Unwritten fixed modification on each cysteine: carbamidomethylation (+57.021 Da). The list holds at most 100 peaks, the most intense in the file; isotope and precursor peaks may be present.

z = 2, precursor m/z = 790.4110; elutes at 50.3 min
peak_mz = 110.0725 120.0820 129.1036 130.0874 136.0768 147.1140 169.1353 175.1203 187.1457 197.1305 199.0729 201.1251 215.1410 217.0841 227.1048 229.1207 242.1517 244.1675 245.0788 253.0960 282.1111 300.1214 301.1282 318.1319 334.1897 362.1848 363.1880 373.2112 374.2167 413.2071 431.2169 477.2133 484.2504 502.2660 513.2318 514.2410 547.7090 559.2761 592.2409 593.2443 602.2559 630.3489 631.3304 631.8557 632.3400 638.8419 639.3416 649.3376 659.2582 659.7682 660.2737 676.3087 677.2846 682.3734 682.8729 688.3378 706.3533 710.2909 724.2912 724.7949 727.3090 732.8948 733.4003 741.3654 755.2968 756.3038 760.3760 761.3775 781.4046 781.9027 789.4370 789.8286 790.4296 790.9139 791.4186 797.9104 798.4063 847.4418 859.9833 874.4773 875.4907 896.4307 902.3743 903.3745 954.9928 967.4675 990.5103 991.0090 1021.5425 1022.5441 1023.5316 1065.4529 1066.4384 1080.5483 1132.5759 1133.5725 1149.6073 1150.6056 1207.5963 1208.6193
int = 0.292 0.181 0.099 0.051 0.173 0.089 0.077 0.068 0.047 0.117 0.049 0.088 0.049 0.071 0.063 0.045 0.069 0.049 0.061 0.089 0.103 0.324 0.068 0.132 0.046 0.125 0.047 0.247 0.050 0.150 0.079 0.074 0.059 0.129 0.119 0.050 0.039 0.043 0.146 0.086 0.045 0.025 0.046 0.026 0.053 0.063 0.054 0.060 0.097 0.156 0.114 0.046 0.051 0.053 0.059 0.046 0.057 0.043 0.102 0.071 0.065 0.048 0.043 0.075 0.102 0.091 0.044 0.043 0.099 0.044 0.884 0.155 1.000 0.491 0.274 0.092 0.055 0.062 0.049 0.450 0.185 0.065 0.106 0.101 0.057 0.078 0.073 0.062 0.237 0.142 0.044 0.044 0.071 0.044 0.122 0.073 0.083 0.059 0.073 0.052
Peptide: DTTLQFPFKEPEK
Match probability: 99%
Monoisotopic mass: 1578.7930 Da
Mass error: +9.2 ppm
Bonds covered: 9 of 12
Organism: Homo sapiens
Neutral mass: 1578.807 Da
Residues whose order the peaks leave open: P7-F8, K9-E10, P11-E12
Fragment annotation:
874.4773	y7
300.1214	b3-H2O
373.2112	y3
1021.5425	y8
120.0820	imm. F
413.2071	b4-H2O
1022.5441	y8 iso1
318.1319	b3
502.2660	y8-H2O++
1132.5759	y9-NH3
197.1305	internal TL-H2O
129.1036	y1-H2O
781.4046	precursor-H2O++
147.1140	y1
1149.6073	y9
431.2169	b4
1207.5963	b10
1133.5725	y9-NH3 iso1
217.0841	b2
242.1517	internal LQ
227.1048	internal EP
484.2504	y4-H2O
682.8729	y11++ iso1
1150.6056	y9 iso1
706.3533	b6
682.3734	y11++
130.0874	y1-NH3
374.2167	y3 iso1
199.0729	b2-H2O
215.1410	internal TL
732.8948	y12++
187.1457	internal TL-CO
688.3378	b6-H2O
781.9027	precursor-H2O++ iso1
559.2761	b5
733.4003	y12++ iso1
631.8557	y10++
630.3489	y5

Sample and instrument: The material is from Homo sapiens. How were the ions fragmented? By HCD.